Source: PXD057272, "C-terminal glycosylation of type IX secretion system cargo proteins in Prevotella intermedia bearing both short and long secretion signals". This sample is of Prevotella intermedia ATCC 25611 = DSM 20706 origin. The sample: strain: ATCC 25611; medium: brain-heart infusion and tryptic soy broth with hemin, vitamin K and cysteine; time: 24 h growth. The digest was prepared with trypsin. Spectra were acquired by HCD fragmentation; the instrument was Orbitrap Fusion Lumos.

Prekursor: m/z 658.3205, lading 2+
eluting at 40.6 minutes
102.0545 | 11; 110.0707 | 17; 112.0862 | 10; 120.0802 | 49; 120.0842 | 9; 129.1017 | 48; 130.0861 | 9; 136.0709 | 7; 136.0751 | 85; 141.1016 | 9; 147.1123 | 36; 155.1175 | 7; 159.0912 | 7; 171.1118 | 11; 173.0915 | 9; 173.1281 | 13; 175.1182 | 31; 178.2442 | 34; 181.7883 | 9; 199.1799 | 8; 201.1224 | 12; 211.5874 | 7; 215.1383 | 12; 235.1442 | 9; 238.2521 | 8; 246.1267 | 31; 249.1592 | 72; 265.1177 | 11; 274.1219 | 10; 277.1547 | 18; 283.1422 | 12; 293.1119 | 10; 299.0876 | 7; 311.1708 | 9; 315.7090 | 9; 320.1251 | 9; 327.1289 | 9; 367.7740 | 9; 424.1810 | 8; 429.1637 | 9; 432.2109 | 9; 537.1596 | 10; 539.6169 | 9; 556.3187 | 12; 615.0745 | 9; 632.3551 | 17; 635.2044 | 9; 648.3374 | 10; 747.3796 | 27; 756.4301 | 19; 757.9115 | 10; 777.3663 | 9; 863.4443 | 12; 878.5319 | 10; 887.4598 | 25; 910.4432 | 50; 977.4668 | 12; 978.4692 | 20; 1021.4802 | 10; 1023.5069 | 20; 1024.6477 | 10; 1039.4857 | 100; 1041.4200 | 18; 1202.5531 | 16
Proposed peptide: LYEYDNMVLR (near certain)
PTMs: none
Intensity explained: 39%
Bonds covered: 6 of 9
Observed mass: 1314.626 Da
Fragment matches:
imm(E)	102.0545
imm(R-NH3)	112.0862
imm(Y)	136.0751
y1	175.1182
a2	249.1592
b2	277.1547
y5	632.3551
y6	747.3796
y7	910.4432
y8-H2O	1021.4802
y8	1039.4857
y9	1202.5531